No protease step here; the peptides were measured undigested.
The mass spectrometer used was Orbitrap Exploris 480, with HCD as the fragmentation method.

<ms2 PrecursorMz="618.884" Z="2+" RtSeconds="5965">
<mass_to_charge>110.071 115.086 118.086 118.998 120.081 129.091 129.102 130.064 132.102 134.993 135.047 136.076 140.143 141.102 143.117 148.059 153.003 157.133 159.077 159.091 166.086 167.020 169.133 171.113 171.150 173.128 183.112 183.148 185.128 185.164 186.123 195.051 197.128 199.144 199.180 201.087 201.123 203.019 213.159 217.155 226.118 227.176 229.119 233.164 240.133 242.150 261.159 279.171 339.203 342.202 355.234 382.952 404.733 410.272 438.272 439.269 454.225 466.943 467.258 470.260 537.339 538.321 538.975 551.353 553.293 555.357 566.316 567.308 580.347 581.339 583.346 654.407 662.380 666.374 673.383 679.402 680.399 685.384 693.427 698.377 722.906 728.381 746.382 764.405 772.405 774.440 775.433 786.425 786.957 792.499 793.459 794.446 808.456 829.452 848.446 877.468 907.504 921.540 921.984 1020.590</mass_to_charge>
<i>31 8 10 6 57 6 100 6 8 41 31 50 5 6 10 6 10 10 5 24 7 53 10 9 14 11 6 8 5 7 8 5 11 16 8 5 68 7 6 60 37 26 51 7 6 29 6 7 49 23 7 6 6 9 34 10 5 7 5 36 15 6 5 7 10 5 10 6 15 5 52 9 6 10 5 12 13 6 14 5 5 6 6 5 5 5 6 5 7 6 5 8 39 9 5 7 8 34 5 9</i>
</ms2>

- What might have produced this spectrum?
  1) DIIQLPQIVVV, probability 99%

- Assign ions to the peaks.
  y1 = 118.086; y2-H2O = 199.144; a2 = 201.123; y2 = 217.155; b2 = 229.119; int QLP = 339.203; b3 = 342.202; int IIQ = 355.234; int PQIV = 438.272; int QLPQ = 467.258; b4 = 470.260; int PQIVV = 537.339; b5-NH3 = 566.316; b5 = 583.346; b6-H2O = 662.380; b6 = 680.399; b7 = 808.456; b8 = 921.540